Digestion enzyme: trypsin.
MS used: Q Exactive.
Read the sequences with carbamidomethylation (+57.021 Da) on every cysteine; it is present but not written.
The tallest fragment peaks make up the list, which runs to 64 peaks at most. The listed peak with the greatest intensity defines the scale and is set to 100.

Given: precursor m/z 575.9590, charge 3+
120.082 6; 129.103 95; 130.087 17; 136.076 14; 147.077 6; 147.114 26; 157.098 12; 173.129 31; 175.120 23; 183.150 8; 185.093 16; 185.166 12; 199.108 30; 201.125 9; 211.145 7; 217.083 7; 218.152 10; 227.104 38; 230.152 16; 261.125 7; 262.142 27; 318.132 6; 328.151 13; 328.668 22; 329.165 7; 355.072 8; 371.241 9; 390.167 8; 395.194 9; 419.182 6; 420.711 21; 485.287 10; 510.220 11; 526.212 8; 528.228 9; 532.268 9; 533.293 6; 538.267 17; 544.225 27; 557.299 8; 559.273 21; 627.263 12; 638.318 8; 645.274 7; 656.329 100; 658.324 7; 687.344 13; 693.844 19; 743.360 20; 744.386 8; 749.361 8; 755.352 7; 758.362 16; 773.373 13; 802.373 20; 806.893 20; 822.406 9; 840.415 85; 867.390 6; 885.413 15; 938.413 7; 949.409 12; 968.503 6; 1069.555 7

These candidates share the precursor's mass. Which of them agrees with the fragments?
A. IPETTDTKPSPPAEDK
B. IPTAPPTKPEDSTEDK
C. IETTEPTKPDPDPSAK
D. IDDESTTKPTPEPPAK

A. Matched b and y ion counts: 14 for A, 5 for B, 3 for C and 5 for D.

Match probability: 0.99
Ion assignments:
147.114,y1
262.142,y2
559.273,y5
656.329,y6
328.668,y6^2+
743.360,y7
840.415,y8
420.711,y8^2+
968.503,y9
1069.555,y10
693.844,y13^2+
806.893,y15^2+
538.267,y15^3+
211.145,b2
758.362,b7
129.103,y1-H2O
130.087,y1-NH3
638.318,y6-H2O
822.406,y8-H2O
749.361,y14-H2O^2+
183.150,a2
157.098,internal-PS-CO
185.093,internal-PS
199.108,internal-PE-CO
217.083,internal-TD
227.104,internal-PE
230.152,internal-TK
318.132,internal-TTD
328.151,internal-PET
395.194,internal-PPAE
419.182,internal-TTDT
510.220,internal-PPAED
544.225,internal-PETTD
645.274,internal-PETTDT